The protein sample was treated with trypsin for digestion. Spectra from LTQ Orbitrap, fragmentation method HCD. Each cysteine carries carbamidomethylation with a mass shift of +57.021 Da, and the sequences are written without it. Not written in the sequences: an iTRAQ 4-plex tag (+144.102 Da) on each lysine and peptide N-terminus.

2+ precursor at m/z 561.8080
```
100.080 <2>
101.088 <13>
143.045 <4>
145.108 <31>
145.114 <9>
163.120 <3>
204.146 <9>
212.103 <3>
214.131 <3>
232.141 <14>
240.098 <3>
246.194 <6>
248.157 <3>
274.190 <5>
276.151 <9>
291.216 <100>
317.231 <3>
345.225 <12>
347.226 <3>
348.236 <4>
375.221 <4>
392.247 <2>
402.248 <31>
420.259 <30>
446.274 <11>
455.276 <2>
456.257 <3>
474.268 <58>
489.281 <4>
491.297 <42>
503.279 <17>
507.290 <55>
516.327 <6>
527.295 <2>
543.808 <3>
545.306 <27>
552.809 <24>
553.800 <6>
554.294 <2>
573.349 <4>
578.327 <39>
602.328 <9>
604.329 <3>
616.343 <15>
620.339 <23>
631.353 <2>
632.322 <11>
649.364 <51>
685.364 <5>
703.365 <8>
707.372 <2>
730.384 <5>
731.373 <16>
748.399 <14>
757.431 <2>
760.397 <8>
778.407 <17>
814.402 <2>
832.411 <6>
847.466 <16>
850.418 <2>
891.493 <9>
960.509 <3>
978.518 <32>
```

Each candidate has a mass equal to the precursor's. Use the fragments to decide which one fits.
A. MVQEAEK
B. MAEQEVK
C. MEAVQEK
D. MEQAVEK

A
Ion matches (b and y): 12 for A, 4 for B, 6 for C and 6 for D.

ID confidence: 99%
Fragment annotation: 145.108 = whole tag, 248.157 = a1, 274.190 = y1-17, 276.151 = b1, 291.216 = y1, 347.226 = a2, 375.221 = b2, 402.248 = y2-18, 420.259 = y2, 474.268 = y3-17, 491.297 = y3, 503.279 = b3, 552.809 = precursor-18^2+, 602.328 = y4-18, 604.329 = a4, 620.339 = y4, 632.322 = b4, 703.365 = b5, 730.384 = y5-18, 731.373 = y5-17, 748.399 = y5, 832.411 = b6, 847.466 = y6